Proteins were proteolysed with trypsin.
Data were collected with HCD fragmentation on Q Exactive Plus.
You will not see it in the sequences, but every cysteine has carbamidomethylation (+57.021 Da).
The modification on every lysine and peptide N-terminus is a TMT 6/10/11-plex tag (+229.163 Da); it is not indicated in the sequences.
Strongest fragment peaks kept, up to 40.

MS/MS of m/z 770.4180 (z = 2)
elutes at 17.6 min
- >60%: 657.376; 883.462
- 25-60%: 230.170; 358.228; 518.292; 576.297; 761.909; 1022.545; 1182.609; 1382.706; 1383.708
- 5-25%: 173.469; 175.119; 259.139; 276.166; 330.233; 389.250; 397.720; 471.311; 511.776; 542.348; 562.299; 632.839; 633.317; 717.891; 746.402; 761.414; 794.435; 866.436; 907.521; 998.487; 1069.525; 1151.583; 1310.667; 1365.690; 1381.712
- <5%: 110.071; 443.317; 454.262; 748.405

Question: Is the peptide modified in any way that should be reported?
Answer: The answer is no.

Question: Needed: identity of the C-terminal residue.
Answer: R = arginine.

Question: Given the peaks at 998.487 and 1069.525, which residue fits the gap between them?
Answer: Observed 71.038, residue mass 71.037, matched to alanine (A).

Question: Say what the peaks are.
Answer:
110.07 H immonium
175.12 y1
230.17 whole tag
259.14 y2-17
276.17 y2
330.23 a1
358.23 b1
389.25 y3
397.72 b5^2+
443.32 a2
454.26 b6^2+
471.31 b2
511.78 b7^2+
518.29 y4
542.35 b3
576.30 b8^2+
632.84 b9^2+
633.32 y5
657.38 b4
746.40 y6
761.41 parent-18^2+
761.91 parent-17^2+
794.44 b5
866.44 y7-17
883.46 y7
907.52 b6
998.49 y8
1022.55 b7
1069.53 y9
1151.58 b8
1182.61 y10

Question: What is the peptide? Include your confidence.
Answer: QLADHIDEITR
Confidence: confident